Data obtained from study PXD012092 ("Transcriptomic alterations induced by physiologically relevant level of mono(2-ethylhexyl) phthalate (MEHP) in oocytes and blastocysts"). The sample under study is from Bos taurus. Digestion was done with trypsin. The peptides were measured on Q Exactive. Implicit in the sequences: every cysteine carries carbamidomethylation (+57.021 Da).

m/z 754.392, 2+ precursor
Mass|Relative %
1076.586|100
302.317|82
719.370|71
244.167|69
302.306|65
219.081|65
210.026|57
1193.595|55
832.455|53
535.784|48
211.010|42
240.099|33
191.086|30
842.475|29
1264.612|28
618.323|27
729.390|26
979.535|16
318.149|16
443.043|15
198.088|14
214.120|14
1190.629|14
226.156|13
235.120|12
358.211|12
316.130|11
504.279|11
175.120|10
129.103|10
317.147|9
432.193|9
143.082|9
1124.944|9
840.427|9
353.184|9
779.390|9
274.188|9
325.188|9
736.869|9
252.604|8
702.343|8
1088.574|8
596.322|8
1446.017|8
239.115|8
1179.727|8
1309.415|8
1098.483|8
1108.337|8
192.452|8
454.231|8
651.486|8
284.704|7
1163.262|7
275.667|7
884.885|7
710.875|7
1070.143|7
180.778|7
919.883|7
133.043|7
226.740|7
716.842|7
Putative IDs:
1) SMVNPHIQKDNPK | 99%
Formula: C64H106N20O20S; Calculated mass: 1506.7613 Da; Intensity explained: 35%; Cleavages seen: 10 of 12; Organism: Bos taurus; Neutral mass: 1506.769 Da
Peaks accounted for:
129.103 y1-H2O
191.086 a2
219.081 b2
226.156 y2-H2O
244.167 y2
318.149 b3
358.211 y3
432.193 b4
454.231 b8++
710.875 y12++
729.390 y6
779.390 b7
842.475 y7
979.535 y8
1076.586 y9
1190.629 y10
1264.612 b11